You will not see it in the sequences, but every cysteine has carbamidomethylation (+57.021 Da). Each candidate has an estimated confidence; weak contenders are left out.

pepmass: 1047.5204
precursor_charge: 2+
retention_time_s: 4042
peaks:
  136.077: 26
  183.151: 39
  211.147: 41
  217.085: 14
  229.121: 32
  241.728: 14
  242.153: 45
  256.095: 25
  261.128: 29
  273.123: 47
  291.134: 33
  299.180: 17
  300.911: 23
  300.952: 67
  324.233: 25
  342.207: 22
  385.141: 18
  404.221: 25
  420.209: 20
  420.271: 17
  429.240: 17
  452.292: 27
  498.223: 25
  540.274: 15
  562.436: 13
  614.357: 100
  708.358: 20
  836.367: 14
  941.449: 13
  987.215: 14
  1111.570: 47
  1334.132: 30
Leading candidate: DLLSEYDFPGDDIPIIQGS (prob. 0.90)
Modifications: none; Chemical formula: C94H140N20O34; Calculated mass: 2092.9841 Da; Precursor error: +20.1 ppm; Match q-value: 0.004; Neutral mass: 2093.026 Da; Order taken from the database: D1-L2, E5-F8, P9-I13, P14-I15, Q17-S19
Fragment annotation: 614.36 y6; 273.12 y3-H2O; 1111.57 y11; 242.15 internal IQ; 211.15 internal IP; 183.15 internal IP-CO; 291.13 y3; 229.12 b2; 452.29 internal PIIQ; 136.08 immonium Y; 324.23 internal IPI; 404.22 y4; 498.22 internal PGDDI; 342.21 b3; 385.14 internal PGDD; 429.24 b4; 540.27 b5-H2O; 217.09 internal SE

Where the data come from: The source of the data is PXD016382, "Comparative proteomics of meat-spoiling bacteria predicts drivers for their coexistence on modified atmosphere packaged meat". The sample: material: bacterial cells; medium: meat simulation medium; time: exponential growth phase. Enzyme: trypsin. Instrument used: Q Exactive HF-X. Fragmentation used: HCD.